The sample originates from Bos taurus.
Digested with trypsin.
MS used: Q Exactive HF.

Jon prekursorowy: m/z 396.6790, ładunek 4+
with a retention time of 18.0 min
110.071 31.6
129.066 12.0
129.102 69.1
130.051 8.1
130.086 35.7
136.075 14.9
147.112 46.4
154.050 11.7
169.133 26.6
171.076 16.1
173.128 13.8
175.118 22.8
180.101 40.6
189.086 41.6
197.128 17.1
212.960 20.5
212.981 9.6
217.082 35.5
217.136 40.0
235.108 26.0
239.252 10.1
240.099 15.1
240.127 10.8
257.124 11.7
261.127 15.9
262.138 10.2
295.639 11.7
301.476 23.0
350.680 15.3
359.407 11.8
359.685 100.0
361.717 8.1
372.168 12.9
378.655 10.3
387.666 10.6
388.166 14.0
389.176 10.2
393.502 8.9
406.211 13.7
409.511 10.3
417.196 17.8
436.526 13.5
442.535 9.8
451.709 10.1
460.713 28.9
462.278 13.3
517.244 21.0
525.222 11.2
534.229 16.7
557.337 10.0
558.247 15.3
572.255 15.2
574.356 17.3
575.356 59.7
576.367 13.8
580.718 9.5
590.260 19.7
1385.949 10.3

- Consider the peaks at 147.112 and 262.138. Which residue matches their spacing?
  The step is 115.026; aspartate (D) has residue mass 115.027 and matches it.

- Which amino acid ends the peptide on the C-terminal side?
  Lysine [K].

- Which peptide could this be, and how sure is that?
  IM[Oxidation]QQM[Oxidation]SDHRYDK (confidence 99%)

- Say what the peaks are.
  - 110.071: Imm-H
- 129.102: y1-H2O
- 130.086: y1-NH3
- 136.075: Imm-Y
- 147.112: y1
- 197.128: b2-CH4SO
- 240.127: y5+++
- 261.127: b2
- 262.138: y2
- 350.680: y5-H2O++
- 359.685: y5++
- 417.196: y6++
- 451.709: y7-H2O++
- 460.713: y7++
- 517.244: b4
- 525.222: y8-H2O++
- 534.229: y8++
- 572.255: int DHRY

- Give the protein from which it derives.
  N(G),N(G)-dimethylarginine dimethylaminohydrolase 1 (DDAH1, P56965), residues 200 to 211.